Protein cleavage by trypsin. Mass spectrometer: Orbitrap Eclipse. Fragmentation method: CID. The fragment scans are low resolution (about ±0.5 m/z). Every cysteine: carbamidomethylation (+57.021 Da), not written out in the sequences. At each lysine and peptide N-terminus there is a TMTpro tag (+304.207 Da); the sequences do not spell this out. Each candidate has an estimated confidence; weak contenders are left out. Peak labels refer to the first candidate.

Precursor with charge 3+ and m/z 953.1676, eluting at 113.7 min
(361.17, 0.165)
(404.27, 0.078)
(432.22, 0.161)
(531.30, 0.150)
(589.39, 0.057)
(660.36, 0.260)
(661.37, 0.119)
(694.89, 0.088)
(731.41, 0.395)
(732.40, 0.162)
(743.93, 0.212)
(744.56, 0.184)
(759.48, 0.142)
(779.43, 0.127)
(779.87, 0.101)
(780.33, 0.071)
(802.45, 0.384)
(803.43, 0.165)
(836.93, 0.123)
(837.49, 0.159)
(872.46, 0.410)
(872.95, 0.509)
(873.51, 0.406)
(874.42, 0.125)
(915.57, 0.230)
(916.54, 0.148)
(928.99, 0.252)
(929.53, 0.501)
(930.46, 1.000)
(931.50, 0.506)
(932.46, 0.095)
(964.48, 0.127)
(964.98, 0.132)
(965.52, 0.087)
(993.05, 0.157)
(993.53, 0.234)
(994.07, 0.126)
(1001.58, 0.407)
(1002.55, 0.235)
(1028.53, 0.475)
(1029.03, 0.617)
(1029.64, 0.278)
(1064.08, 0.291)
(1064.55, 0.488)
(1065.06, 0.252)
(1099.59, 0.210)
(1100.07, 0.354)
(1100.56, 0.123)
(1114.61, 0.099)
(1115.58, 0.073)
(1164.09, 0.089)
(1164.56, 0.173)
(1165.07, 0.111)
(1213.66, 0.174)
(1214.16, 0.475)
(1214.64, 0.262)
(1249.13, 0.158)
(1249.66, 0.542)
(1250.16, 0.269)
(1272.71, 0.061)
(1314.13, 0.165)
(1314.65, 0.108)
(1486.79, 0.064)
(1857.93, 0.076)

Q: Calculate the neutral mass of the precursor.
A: With 1.00728 as the proton mass, (m/z − 1.00728) × 3 = 2856.481 Da.

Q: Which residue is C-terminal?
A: Arginine (R)

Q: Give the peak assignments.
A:
ion	m/z
y10	930.46
b19(2+)	1029.03
b24(2+)	1249.66
b15(2+)	872.95
y10 M+1	931.50
b20(2+)	1064.55
y11	1001.58
y9	873.51
y7	731.41
y8	802.45
b21(2+)	1100.07
y6	660.36
b16(2+)	928.99
y11 M+1	1002.55
b7 or y19(2+)	915.57
b12(2+)	743.93
b23(2+)	1213.66
b22(2+)	1164.56
y8 M+1	803.43
y3	361.17
b25(2+)	1314.13
y7 M+1	732.40
y4	432.22
b18(2+)	993.05
y5	531.30
b5	759.48
b17(2+)	964.98
b13(2+)	779.43
y9 M+1	874.42
b14(2+)	836.93
y6 M+1	661.37
y12	1114.61
b1	404.27
y12 M+1	1115.58
b12	1486.79
b10	1272.71
b3	589.39

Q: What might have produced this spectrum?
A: VNAGLGVLDEDVADAIAGAAAEVAEGR (0.99)

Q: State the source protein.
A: Fumarate hydratase class II (fumC, A0A291QF94), residues 67 to 93.

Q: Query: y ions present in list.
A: y3, y4, y5, y6, y7, y8, y9, y10, y11 and y12.

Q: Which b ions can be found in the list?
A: b1, b3, b5, b10, b12, b13, b14, b15, b16, b17, b18, b19, b20, b21, b22, b23, b24 and b25.